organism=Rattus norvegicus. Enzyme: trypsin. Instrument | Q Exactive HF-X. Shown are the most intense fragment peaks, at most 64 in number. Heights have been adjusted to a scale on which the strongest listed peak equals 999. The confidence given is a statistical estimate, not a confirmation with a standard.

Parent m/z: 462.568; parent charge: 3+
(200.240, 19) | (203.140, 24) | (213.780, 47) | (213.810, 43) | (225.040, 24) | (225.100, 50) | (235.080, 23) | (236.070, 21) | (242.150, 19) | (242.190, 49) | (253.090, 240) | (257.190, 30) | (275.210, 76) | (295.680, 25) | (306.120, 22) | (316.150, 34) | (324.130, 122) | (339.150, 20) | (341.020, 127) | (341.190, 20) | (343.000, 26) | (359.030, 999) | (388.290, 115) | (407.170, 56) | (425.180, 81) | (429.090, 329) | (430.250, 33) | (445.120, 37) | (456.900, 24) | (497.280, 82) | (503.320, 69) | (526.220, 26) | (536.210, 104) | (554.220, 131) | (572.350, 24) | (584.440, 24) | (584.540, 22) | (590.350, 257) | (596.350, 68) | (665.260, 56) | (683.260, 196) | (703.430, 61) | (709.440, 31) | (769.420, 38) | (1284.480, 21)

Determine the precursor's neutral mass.
In daltons, 1384.682, from (m/z − 1.00728) × 3.

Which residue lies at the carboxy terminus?
Lysine [K].

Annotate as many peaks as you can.
225.100 -> a_2; 235.080 -> b_2-H2O; 253.090 -> b_2; 275.210 -> y_2; 295.680 -> y_5++; 306.120 -> b_3-H2O; 316.150 -> int LSD; 324.130 -> b_3; 388.290 -> y_3; 407.170 -> b_4-H2O; 425.180 -> b_4; 456.900 -> precursor-NH3+++; 503.320 -> y_4; 536.210 -> b_5-H2O; 554.220 -> b_5; 572.350 -> y_5-H2O; 590.350 -> y_5; 665.260 -> b_6-H2O; 683.260 -> b_6; 703.430 -> y_6

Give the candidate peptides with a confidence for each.
DHATEELSDLKK
Certainty: 99%

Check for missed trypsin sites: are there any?
1 (after K11).

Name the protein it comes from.
Golgin B1 (Golgb1, G3V6A8), residues 2718 to 2729.

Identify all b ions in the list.
b2, b3, b4, b5 and b6.

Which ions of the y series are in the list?
y2, y3, y4, y5 and y6.